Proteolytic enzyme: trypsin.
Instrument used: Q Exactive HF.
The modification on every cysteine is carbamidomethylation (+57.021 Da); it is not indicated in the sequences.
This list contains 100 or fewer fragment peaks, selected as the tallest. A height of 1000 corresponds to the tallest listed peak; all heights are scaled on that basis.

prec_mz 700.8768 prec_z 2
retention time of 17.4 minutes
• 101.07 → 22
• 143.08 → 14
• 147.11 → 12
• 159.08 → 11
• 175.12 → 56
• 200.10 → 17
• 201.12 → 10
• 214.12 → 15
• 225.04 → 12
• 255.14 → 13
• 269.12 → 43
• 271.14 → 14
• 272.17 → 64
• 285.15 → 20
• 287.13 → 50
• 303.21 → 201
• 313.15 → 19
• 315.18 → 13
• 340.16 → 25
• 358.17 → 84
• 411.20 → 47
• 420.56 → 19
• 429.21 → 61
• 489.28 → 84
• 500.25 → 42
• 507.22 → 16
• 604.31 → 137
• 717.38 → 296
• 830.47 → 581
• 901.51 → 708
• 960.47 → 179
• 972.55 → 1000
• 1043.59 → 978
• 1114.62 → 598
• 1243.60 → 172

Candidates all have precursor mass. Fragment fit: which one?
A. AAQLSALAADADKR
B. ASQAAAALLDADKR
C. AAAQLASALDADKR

B (ASQAAAALLDADKR). Series b and y, matched ions: 6 for A, 15 for B and 7 for C.

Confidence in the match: high, 99%
Annotation:
101.07  immonium Q
143.08  AA internal
159.08  b2
175.12  y1
200.10  QA internal
214.12  AAA internal
269.12  b3-H2O
285.15  AAAA internal
287.13  b3
303.21  y2
340.16  b4-H2O
358.17  b4
411.20  b5-H2O
429.21  b5
489.28  y4
500.25  b6
604.31  y5
717.38  y6
830.47  y7
901.51  y8
972.55  y9
1043.59  y10
1114.62  y11